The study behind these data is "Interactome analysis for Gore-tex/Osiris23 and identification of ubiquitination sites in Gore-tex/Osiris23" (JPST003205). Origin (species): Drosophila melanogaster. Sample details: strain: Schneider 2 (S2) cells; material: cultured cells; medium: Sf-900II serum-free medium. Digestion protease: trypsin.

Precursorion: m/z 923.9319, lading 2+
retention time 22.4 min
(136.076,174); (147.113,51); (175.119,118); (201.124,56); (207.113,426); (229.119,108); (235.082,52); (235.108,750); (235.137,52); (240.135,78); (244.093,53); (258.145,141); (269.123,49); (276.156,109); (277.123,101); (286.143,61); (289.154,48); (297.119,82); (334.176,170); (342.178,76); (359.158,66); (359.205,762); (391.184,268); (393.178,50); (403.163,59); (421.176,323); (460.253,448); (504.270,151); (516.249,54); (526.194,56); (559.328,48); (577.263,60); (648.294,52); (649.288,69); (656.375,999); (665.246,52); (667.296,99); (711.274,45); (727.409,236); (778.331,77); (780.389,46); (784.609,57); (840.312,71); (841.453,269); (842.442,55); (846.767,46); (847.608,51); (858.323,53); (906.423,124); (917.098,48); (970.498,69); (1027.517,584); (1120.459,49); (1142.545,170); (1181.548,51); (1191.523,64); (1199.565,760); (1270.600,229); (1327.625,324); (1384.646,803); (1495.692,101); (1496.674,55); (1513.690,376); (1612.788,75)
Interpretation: AYVEGGAGDGENAPVTPSR (99%)
Chemical formula: C77H119N23O30
Mass error: -0.0 ppm
Bonds covered: 15 of 18
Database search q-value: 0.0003
Order not shown by the fragments: A1-Y2, P14-V15, P17-S18
Assigned peaks: 136.08 is immonium Y; 175.12 is y1+; 201.12 is int(VT); 207.11 is a2+; 229.12 is int(VE); 235.11 is b2+; 244.09 is int(EN); 286.14 is int(VEG); 334.18 is b3+; 342.18 is y3-NH3+; 359.21 is y3+; 460.25 is y4+; 577.26 is b6+; 648.29 is b7+; 656.38 is y6+; 727.41 is y7+; 841.45 is y8+; 970.50 is y9+; 1027.52 is y10+; 1120.46 is b12+; 1142.55 is y11+; 1181.55 is y12-H2O+; 1199.57 is y12+; 1270.60 is y13+; 1327.63 is y14+; 1384.65 is y15+; 1495.69 is y16-H2O+; 1496.67 is y16-NH3+; 1513.69 is y16+